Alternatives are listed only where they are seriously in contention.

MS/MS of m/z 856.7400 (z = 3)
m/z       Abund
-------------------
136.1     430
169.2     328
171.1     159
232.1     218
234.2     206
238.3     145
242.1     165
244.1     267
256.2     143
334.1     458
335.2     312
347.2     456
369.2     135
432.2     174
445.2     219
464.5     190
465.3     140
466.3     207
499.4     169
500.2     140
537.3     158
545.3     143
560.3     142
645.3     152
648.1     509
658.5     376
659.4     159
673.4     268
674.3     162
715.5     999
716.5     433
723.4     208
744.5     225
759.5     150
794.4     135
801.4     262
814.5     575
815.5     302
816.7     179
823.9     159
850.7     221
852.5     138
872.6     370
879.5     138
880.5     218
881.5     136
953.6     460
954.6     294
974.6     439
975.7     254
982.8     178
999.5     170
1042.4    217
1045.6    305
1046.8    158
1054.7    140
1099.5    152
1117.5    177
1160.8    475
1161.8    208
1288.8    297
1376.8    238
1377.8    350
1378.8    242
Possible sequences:
1. LQDC[Carbamidomethyl]GVQAGSTYQDAC[Carbamidomethyl]VGPTILSK	0.99
Modified residues: carbamidomethylation on C4 and carbamidomethylation on C16; Chemical formula: C107H174N30O39S2; Organism: Toxoplasma gondii
Fragment assignments: 234.2 y2; 347.2 y3; 658.5 y6; 715.5 y7; 814.5 y8; 974.6 y9; 1045.6 y10; 1160.8 y11; 1288.8 y12; 242.1 b2; 673.4 b6; 801.4 b7; 872.6 b8; 1117.5 b11; 999.5 b10-NH3; 1099.5 b11-H2O; 645.3 y12^2 or a6; 136.1 Y immonium; 659.4 y6+i; 716.5 y7+i; 815.5 y8+i; 975.7 y9+i; 1046.8 y10+i; 1161.8 y11+i

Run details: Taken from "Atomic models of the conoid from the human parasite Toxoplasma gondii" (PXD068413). This one is from Toxoplasma gondii. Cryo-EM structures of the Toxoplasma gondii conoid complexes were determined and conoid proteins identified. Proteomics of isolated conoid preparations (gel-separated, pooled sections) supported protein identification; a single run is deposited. For digestion, trypsin was used. Instrument | Orbitrap Eclipse. MS2 resolution: low (0.5 m/z tolerance).